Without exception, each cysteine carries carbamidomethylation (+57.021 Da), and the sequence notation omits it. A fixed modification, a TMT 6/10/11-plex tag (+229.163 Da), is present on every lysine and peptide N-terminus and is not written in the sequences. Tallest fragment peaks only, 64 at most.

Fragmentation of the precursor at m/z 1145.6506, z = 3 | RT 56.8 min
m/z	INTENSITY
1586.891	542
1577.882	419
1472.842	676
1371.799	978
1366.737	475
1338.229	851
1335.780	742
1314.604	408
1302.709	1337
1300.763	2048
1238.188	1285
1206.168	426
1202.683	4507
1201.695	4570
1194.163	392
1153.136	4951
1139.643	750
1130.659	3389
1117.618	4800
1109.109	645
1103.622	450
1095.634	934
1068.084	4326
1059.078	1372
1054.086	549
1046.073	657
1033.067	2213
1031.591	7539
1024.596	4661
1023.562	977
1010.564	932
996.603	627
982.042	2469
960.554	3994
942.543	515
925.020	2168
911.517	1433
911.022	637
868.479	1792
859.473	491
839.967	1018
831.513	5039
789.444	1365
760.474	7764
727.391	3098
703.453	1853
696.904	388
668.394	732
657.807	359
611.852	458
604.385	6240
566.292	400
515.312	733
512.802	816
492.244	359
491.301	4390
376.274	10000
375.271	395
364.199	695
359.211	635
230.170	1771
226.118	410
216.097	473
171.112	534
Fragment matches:
376.274 → y1
760.474 → y5
1031.591 → y8
604.385 → y3
831.513 → y6
1153.136 → b21++
1117.618 → b20++
1024.596 → b7
1201.695 → y10
491.301 → y2
1068.084 → b19++
960.554 → y7
1130.659 → y9
727.391 → b4
982.042 → b17++
925.020 → b16++
1300.763 → y11
703.453 → y4
868.479 → b15++
230.170 → whole tag
911.517 → b6
1059.078 → b19-H2O++
789.444 → b13++
1302.709 → b24++
1238.188 → b23++
839.967 → b14++
1371.799 → y12
1023.562 → b18-H2O++
1338.229 → b25++
512.802 → b7++
1139.643 → precursor-H2O+++
1335.780 → b10
515.312 → b2
668.394 → b10++
364.199 → b4++
1472.842 → y13
1109.109 → b20-NH3++
359.211 → b1
996.603 → a7
1586.891 → y14
171.112 → int(LG)
942.543 → y7-H2O
859.473 → b15-H2O++
1366.737 → b26++
216.097 → int(NT)
611.852 → b9++
1206.168 → y23++
1577.882 → b13
1194.163 → b22-NH3++
696.904 → b11++
Best candidate: ERPDALLPTLGGQTGLNTAVAVAEAGVLDK
Assignment confidence: 99%
Mods: only the fixed ones
Precursor error: +3.3 ppm
Cleavages seen: 25 of 29
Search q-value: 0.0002
Protein: Carbamoyl phosphate synthase large chain (carB, A0ABX6NID7)
Observed mass: 3433.930 Da

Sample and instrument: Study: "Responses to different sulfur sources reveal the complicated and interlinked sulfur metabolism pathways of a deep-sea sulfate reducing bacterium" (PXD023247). The sample is from Oceanidesulfovibrio marinus. Sample conditions: run type: fraction series; strain: CS1; material: cells. Peptides were produced with trypsin as the protease. Which instrument and fragmentation? Q Exactive Plus and HCD.